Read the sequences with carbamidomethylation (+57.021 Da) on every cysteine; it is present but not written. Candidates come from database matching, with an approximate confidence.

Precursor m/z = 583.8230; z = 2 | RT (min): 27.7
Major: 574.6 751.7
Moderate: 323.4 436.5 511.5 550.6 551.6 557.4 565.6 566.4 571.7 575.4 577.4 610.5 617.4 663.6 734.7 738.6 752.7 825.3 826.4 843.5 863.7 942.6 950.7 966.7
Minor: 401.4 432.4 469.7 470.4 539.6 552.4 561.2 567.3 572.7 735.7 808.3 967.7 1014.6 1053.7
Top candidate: ISDIQSQLEK[Label:13C(6)]
Probability: 95%
Modified residues: a heavy SILAC label on K10
Elemental formula: C43[13C]6H85N13O19
Theoretical neutral mass: 1165.6286 Da
Mass error: +2.4 ppm
Matched intensity: 36%
Bonds covered: 5 of 9
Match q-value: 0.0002
Protein match: ATP-dependent RNA helicase DDX18 (DDX18, Q9NVP1)
Position in protein: 558-567
Organism: Homo sapiens
Labelled peaks: y5 610.5, y6 738.6, y8 966.7, y9 1053.7, b5 557.4, b9 1014.6, b5-H2O 539.6, a4 401.4, prec-H2O 2+ 574.6, y8 isotope 967.7

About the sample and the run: Source species: Homo sapiens. Conditions of this sample: strain: HCT116; material: cells; treatment: anti-FLAG immunoprecipitation (iChIP of p16INK4A locus). Digestion protease: trypsin. Setup: LTQ Orbitrap Velos, CID. Fragment masses are of low resolution, good to about 0.5 m/z.